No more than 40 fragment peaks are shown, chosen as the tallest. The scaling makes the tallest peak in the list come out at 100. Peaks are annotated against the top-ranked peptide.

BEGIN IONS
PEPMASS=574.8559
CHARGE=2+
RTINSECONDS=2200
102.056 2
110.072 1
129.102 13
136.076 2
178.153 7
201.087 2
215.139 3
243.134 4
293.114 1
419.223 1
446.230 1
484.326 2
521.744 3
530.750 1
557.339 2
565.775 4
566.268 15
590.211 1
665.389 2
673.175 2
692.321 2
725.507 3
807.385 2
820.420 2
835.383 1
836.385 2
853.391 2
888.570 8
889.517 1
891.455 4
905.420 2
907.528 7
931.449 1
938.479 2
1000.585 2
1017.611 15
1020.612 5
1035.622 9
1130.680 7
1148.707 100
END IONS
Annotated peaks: 665.389: y5; 907.528: y7 +NK; 1020.612: y8 +L; 484.326: b4; 725.507: b6 +KL; 888.570: b7 +Y; 1017.611: b8 +E; 243.134: y2-H2O; 889.517: y7-H2O; 1000.585: b8-NH3; 1148.707: prec; 102.056: immonium E; 136.076: immonium Y
Matches:
1) KLNKKLYEL - 0.99
Mods: none; Elemental formula: C54H93N13O14; Calculated mass: 1147.6965 Da; Error: +0.7 ppm; Matched intensity: 62%; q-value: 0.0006; Protein: Calpain-1 catalytic subunit (CAPN1, P07384); Species: Homo sapiens; Stretches of unproven order: N3-K4, K5-L6
Further peaks fit a co-eluting peptide: EEAKRWMEA (2+), giving 692.321: y5; 820.420: y6; 891.455: y7; 931.449: b7

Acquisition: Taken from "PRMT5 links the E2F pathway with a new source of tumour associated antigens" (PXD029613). Sample species: Homo sapiens. HLA class I complexes immunoprecipitated with W6/32 antibody, eluted with acetic acid, peptides separated on ProSwift RP-1S into two pooled fractions (even/odd), label-free, Orbitrap Fusion Lumos. The sample: strain: HCT116; material: colon cancer cells. Sample preparation did not include digestion with a protease. For these measurements the instrument was Orbitrap Fusion Lumos.